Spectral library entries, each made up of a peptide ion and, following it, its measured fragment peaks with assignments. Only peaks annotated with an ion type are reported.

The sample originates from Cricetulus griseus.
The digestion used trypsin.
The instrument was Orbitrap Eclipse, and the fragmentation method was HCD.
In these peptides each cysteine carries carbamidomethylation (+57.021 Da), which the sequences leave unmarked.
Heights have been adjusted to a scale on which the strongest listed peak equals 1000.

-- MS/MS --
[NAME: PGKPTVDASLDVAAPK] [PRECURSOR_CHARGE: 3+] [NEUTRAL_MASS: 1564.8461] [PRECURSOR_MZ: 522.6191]
peak_mz | RA | label
226.154 | 209 | y2-H2O
244.165 | 1000 | y2
283.176 | 264 | b3
286.139 | 116 | VDA internal
315.204 | 235 | y3
348.191 | 338 | b7 2+
386.241 | 255 | y4
418.218 | 137 | b9-H2O 2+
427.224 | 115 | b9 2+
485.307 | 153 | y5
541.281 | 192 | b11 2+
600.333 | 614 | y6
713.421 | 278 | y7
800.455 | 282 | y8
853.435 | 198 | b9
854.433 | 205 | b9 iso1
871.483 | 156 | y9
986.517 | 170 | y10
987.513 | 172 | y10 iso1
Estimated probability: 0.99

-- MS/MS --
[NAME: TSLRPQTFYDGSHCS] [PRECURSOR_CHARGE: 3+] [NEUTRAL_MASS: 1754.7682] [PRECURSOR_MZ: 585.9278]
peak_mz | RA | label
161.092 | 522 | a2
189.087 | 314 | b2
221.128 | 121 | b4-NH3 2+
266.079 | 221 | y2
298.095 | 119 | HC internal
342.195 | 100 | b6 2+
383.713 | 191 | b7-H2O 2+
392.716 | 362 | b7 2+
403.139 | 321 | y3
458.272 | 206 | b4
466.255 | 97 | b8 2+
490.170 | 95 | y4
529.182 | 94 | y5-H2O
547.195 | 459 | y5
662.216 | 846 | y6
683.378 | 337 | b6
727.807 | 143 | y12 2+
756.434 | 168 | a7
766.423 | 385 | b7-H2O
775.345 | 95 | y13-H2O 2+
784.417 | 601 | b7
825.280 | 1000 | y7
827.869 | 548 | y14 2+
931.493 | 419 | b8
972.366 | 133 | y8
1073.409 | 109 | y9
Estimated probability: 0.99

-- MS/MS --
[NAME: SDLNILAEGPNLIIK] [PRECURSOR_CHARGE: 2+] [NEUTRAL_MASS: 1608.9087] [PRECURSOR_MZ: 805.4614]
peak_mz | RA | label
201.123 | 202 | DL-CO internal
203.067 | 99 | b2
228.133 | 270 | LN internal
229.118 | 126 | DL internal
260.196 | 78 | y2
316.150 | 212 | b3
341.218 | 357 | LNI internal
373.281 | 87 | y3
430.192 | 491 | b4
515.282 | 167 | a5
525.263 | 69 | b5-H2O
526.255 | 147 | b5-NH3
543.275 | 297 | b5
697.461 | 109 | y6
754.479 | 448 | y7
883.523 | 384 | y8
954.558 | 768 | y9
1067.644 | 1000 | y10
1180.725 | 135 | y11
1294.764 | 88 | y12
Estimated probability: 0.99